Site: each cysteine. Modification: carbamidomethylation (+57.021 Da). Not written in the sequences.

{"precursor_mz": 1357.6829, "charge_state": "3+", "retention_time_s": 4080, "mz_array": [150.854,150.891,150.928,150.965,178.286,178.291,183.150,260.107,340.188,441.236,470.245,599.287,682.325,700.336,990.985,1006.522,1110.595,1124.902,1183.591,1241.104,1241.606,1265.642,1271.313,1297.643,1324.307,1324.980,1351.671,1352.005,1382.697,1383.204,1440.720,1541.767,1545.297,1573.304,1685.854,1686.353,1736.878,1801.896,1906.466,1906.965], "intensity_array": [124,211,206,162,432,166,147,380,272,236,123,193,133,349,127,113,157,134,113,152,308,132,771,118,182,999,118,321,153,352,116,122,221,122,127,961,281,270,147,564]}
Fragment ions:
* 1110.595 = y9+
* 1183.591 = y20++
* 1241.104 = y21++ +N[+0.9840]
* 1297.643 = y22++ +I
* 1382.697 = y24++ +GL
* 1573.304 = y28++
* 1686.353 = y30++ +PE
* 1736.878 = y31++ +T
* 1906.466 = y34++ +PIE
* 1271.313 = y34+++
* 260.107 = b2+ +VC
* 470.245 = b4+ +PI
* 599.287 = b5+ +E
* 700.336 = b6+ +T
* 682.325 = b6-H2O+
* 1351.671 = precursor-H2O+++
* 1352.005 = precursor-NH3+++
* 340.188 = PIE internal
* 441.236 = PIET internal
* 1241.606 = y21++ iso1
* 1383.204 = y24++ iso1
* 1906.965 = y34++ iso1
First choice: VCPIETPEGPNIGLIN[+0.9840]SLSVYAQTNEYGFLETPYRK
Reliability: 70%
Lower-ranked matches: VCPIETPEGPNIGLINSLSVYAQTN[+0.9840]EYGFLETPYRK, 15%
Too few site-determining ions to place the modification firmly.
Precursor neutral mass: 4070.027 Da

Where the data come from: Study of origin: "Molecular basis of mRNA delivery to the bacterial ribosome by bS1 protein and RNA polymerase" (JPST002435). Sample organism: Escherichia coli. The sample: fraction: peptide SEC fraction 5. Enzymatic digestion was performed using trypsin. Peptides were fragmented with HCD and the spectra were recorded on Orbitrap Fusion Lumos.